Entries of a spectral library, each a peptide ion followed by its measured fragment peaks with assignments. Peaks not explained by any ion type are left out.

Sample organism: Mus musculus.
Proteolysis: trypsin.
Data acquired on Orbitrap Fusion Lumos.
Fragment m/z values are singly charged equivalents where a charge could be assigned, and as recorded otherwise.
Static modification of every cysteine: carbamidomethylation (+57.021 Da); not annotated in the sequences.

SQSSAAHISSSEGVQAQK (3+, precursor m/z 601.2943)
147.113	202	y_1
199.071	98	b_2-NH3
216.098	510	b_2
258.145	159	y_2-NH3
285.157	109	int(GVQ)
346.210	153	y_3
426.208	161	b_9-H2O(2+)
474.270	158	y_4
567.291	255	y_11(2+)
630.359	263	y_6
635.825	224	y_12(2+)
671.336	117	y_13(2+)
846.430	145	y_8
933.465	290	y_9
1020.497	999	y_10
1133.582	496	y_11
1270.642	145	y_12
1499.744	162	y_15
1586.779	974	y_16
1697.806	294	y_17-NH3
Confidence in the match: 0.99

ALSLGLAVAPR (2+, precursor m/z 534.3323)
157.134	392	a_2
173.129	196	int(LS-CO)
175.119	456	y_1
185.129	262	b_2
201.124	172	int(LS)
254.148	294	b_3-H2O
272.165	190	b_3
343.211	154	y_3
442.277	260	y_4
513.316	436	y_5
626.401	200	y_6
683.422	999	y_7
883.538	758	y_9
Confidence in the match: 0.99